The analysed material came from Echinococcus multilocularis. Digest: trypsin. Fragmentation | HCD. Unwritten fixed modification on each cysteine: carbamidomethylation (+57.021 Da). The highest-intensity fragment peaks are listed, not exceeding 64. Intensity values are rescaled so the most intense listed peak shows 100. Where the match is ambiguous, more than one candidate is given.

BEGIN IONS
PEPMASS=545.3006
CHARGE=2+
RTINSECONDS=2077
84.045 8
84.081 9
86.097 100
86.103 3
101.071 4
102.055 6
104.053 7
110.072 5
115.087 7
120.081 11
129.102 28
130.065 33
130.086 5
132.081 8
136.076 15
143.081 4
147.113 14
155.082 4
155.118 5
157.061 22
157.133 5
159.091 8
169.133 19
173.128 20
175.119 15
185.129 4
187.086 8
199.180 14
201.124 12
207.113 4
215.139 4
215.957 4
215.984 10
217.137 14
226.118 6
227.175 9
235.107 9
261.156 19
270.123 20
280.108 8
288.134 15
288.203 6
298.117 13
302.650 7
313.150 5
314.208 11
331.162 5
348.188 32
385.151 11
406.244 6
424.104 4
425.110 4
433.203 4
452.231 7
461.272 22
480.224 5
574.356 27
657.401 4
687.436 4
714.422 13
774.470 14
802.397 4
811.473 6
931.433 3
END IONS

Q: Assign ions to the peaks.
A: 147.113 y1, 261.156 y2, 348.188 y3, 461.272 y4, 574.356 y5, 687.436 y6, 774.470 y7, 129.102 y1-H2O, 130.086 y1-NH3, 331.162 y3-NH3, 298.117 b2-H2O, 385.151 b3-H2O, 102.055 a1, 288.134 a2, 314.208 int SIL, 84.045 Imm-E-H2O, 84.081 Imm-K-NH3, 86.097 Imm-L/I, 159.091 Imm-W

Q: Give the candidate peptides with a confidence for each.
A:
- EWSILLSNK 99%

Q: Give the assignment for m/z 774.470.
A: What appears at m/z 774.470 is y7, namely the last 7 residues (SILLSNK), charge 1+.

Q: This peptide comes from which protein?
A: Programmed cell death 6 interacting protein (EmuJ_000997550, A0A068YG08), residues 239 to 247.

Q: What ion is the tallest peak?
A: The peak at m/z 86.097 is Imm-L/I: the immonium ion of leucine or isoleucine.